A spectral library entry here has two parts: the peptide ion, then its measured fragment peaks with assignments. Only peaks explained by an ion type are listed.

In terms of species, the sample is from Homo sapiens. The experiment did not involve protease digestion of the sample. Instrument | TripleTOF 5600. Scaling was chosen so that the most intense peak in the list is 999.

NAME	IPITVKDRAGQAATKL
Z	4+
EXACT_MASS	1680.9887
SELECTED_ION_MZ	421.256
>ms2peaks
(183.148,186) <a2>|(211.142,90) <b2>|(230.149,63) <int. TK>|(260.196,60) <y2>|(294.181,31) <int. PIT-H2O>|(312.190,67) <int. PIT>|(361.241,31) <y3>|(784.961,30) <y15^2+>|(1030.563,34) <y10>|(1158.648,70) <y11>|
(1257.736,52) <y12>|(1358.779,338) <y13>|(1471.874,150) <y14>|(1550.898,52) <b15>|(1568.916,999) <y15>|(1682.000,561) <p>
END
Assignment confidence: 0.98

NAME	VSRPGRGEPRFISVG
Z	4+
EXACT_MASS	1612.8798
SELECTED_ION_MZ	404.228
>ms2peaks
(120.080,25) <imm. F>|(175.105,22) <y2>|(413.894,22) <b11^3+>|(497.247,18) <int. PGRGE>|(775.456,19) <y7>|(811.455,30) <a8>|(839.458,77) <b8>|(1075.567,27) <b10-NH3>|(1092.602,80) <b10>|(1271.699,33) <y12>|
(1324.763,99) <a12>|(1352.761,138) <b12>|(1409.778,32) <y13-H2O>|(1411.792,224) <a13>|(1421.777,278) <b13-H2O>|(1439.797,999) <b13>|(1510.859,199) <a14>|(1514.822,379) <y14>|(1520.849,28) <b14-H2O>|(1538.865,631) <b14>
END
Assignment confidence: 0.98

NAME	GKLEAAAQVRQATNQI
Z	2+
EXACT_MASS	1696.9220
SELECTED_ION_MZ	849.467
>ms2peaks
(186.125,722) <b2>|(281.195,586) <b3-H2O>|(830.459,482) <y7>|(929.507,315) <y8>|(1057.586,440) <y9>|(1128.606,999) <y10>|(1199.659,770) <y11>|(1270.678,646) <y12>|(1381.712,339) <y13-H2O>|(1399.725,570) <y13>|
(1438.791,455) <b14>|(1566.817,506) <b15>
END
Assignment confidence: 0.99

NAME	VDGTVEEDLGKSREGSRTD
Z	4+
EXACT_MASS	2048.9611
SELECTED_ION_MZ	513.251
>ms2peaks
(187.106,193) <a2>|(201.122,128) <int. TV>|(215.102,316) <b2>|(229.117,94) <int. VE>|(355.162,139) <b4-H2O>|(535.248,100) <y5>|(612.631,152) <y17^3+>|(1092.540,238) <y10>|(1188.598,90) <y11-NH3>|(1205.635,517) <y11>|
(1320.656,295) <y12>|(1449.706,591) <y13>|(1560.720,257) <y14-H2O>|(1578.744,999) <y14>|(1677.808,753) <y15>|(1778.865,133) <y16>|(1817.881,96) <y17-H2O>|(1835.878,863) <y17>|(1950.920,823) <y18>
END
Assignment confidence: 0.99